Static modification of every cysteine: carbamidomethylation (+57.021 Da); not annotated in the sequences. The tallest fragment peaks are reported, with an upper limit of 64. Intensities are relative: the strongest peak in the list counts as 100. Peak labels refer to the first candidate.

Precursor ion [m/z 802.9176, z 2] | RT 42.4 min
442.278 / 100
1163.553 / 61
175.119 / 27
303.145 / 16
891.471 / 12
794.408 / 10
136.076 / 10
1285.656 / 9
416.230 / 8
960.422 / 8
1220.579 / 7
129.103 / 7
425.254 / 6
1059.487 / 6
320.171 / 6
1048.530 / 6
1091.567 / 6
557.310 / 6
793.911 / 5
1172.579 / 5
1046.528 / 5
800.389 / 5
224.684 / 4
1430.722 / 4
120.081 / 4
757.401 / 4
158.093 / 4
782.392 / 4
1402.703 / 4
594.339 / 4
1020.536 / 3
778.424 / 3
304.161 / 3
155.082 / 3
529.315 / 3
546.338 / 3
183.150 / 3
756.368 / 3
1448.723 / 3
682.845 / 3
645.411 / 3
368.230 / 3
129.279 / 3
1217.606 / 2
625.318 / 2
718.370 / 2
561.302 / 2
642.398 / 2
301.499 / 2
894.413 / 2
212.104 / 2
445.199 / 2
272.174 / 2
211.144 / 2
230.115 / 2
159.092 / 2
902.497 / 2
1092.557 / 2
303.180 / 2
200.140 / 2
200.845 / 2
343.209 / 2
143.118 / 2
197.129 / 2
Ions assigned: 175.119 -> y1, 442.278 -> y4, 557.310 -> y5, 800.389 -> y8, 960.422 -> y9, 1059.487 -> y10, 1172.579 -> y11, 1285.656 -> y12, 320.171 -> b2, 546.338 -> b4, 645.411 -> b5, 1048.530 -> b9, 1163.553 -> b10, 1220.579 -> b11, 1430.722 -> b13, 158.093 -> y1-NH3, 368.230 -> y3-NH3, 425.254 -> y4-NH3, 782.392 -> y8-H2O, 303.145 -> b2-NH3, 416.230 -> b3-NH3, 529.315 -> b4-NH3, 1020.536 -> a9, 793.911 -> parent-H2O(2+), 794.408 -> parent-NH3(2+), 155.082 -> int GP, 183.150 -> int PL-CO, 211.144 -> int PL, 136.076 -> imm(Y)
Assignment: YRLLVCGGEDGPLR [99%]
Modifications: only the fixed ones; Formula: C69H113N21O21S; Share of listed intensity explained: 75%; Cleavages seen: 9 of 13; Organism: Streptomyces peucetius; Measured neutral mass: 1603.821 Da

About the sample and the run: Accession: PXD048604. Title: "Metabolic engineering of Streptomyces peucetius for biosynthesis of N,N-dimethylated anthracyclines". This sample is of Streptomyces peucetius subsp. caesius origin. Protease for the digest: trypsin. MS2 spectra: HCD, acquired on Q Exactive HF.